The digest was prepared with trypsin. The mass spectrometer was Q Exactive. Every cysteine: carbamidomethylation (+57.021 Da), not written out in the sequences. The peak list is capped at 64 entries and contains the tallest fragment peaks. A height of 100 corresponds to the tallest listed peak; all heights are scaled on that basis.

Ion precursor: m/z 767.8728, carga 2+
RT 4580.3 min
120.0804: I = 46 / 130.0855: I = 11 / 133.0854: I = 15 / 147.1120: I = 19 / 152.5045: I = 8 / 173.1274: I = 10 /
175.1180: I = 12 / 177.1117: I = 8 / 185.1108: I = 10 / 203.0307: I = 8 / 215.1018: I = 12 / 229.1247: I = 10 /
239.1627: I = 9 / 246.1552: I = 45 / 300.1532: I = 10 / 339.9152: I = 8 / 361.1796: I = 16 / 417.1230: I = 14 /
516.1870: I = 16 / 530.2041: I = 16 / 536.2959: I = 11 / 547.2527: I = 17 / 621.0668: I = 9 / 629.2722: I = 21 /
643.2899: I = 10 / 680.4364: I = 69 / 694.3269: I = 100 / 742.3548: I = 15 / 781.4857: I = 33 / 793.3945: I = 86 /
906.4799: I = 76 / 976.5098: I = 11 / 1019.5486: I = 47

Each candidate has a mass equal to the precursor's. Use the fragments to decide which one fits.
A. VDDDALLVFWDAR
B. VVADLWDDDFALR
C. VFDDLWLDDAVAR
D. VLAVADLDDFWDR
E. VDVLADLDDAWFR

A
Count the b and y ions that match: 12 for A, 1 for B, 2 for C, 1 for D and 3 for E.

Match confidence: 0.99
Interpreted peaks: immonium F 120.0804, y1 175.1180, b2 215.1018, y2-NH3 229.1247, y2 246.1552, DAL internal 300.1532, y3 361.1796, DDDA internal 417.1230, b5 516.1870, y4 547.2527, b6 629.2722, y5 694.3269, b7 742.3548, y6 793.3945, y7 906.4799, y8 1019.5486